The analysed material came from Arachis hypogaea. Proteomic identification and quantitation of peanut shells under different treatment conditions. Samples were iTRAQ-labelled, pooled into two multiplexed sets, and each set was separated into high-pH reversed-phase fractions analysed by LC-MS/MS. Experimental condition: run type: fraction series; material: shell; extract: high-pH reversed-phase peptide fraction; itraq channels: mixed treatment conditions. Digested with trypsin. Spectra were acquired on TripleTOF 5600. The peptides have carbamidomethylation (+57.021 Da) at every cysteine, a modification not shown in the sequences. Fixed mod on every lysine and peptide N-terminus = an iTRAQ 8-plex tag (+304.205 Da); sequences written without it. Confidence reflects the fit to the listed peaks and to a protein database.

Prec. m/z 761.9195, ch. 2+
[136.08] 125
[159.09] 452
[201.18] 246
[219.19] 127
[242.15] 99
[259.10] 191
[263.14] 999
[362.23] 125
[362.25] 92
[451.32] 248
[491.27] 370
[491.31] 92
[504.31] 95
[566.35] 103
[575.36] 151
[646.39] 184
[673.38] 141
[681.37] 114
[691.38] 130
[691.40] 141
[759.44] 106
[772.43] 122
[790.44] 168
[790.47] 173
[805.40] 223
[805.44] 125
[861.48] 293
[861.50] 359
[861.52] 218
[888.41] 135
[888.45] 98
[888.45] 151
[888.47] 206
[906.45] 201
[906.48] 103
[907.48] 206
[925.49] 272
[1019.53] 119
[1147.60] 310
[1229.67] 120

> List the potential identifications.
GEWQTIQLPF
Estimated confidence: very strong
Could also be: none

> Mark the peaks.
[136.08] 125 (?)
[159.09] 452 (immonium W)
[201.18] 246 (?)
[219.19] 127 (?)
[242.15] 99 (?)
[259.10] 191 (?)
[263.14] 999 (y2)
[362.23] 125 (b1)
[362.25] 92 (?)
[451.32] 248 (?)
[491.27] 370 (b2)
[491.31] 92 (?)
[504.31] 95 (?)
[566.35] 103 (?)
[575.36] 151 (?)
[646.39] 184 (?)
[673.38] 141 (?)
[681.37] 114 (?)
[691.38] 130 (?)
[691.40] 141 (?)
[759.44] 106 (?)
[772.43] 122 (?)
[790.44] 168 (?)
[790.47] 173 (?)
[805.40] 223 (b4)
[805.44] 125 (?)
[861.48] 293 (?)
[861.50] 359 (?)
[861.52] 218 (?)
[888.41] 135 (?)
[888.45] 98 (?)
[888.45] 151 (b5-H2O)
[888.47] 206 (?)
[906.45] 201 (b5)
[906.48] 103 (?)
[907.48] 206 (?)
[925.49] 272 (?)
[1019.53] 119 (b6)
[1147.60] 310 (b7)
[1229.67] 120 (?)

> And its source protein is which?
NADH:ubiquinone oxidoreductase intermediate-associated protein 30 domain-containing protein (Ahy_B10g106561, A0A444XBU1), residues 373 to 382.